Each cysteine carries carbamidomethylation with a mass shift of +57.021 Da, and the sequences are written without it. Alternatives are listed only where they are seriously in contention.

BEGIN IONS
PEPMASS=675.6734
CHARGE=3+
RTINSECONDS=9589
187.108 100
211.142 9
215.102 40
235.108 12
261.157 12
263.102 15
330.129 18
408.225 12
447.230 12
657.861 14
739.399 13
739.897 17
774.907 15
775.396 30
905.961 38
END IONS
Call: DVDFAYPTRPDNLIFNK
Certainty: probable, 90%
Mods: none
Theoretical neutral mass: 2024.0003 Da
Intensity explained: 86%
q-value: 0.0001
Protein: ABC transporter (THAPSDRAFT_22016, B8BWG8)
Protein positions: 524-540
Precursor neutral mass: 2023.998 Da
Fragment matches: a2 at 187.108, b2 at 215.102, AY internal at 235.108, y2 at 261.157, DF internal at 263.102, b3 at 330.129, y3 at 408.225, y11++ at 657.861, y12++ at 739.399, y12++ isotope at 739.897, y13++ at 774.907, y15++ at 905.961

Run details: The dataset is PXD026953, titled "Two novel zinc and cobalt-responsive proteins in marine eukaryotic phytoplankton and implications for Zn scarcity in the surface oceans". Experimental condition: organism: Thalassiosira pseudonana; strain: CCMP1335; material: whole cells; treatment: zinc added (no cobalt); time: log phase; medium: EDTA-buffered trace metal seawater medium. Digestion was done with trypsin. Spectra from Q Exactive.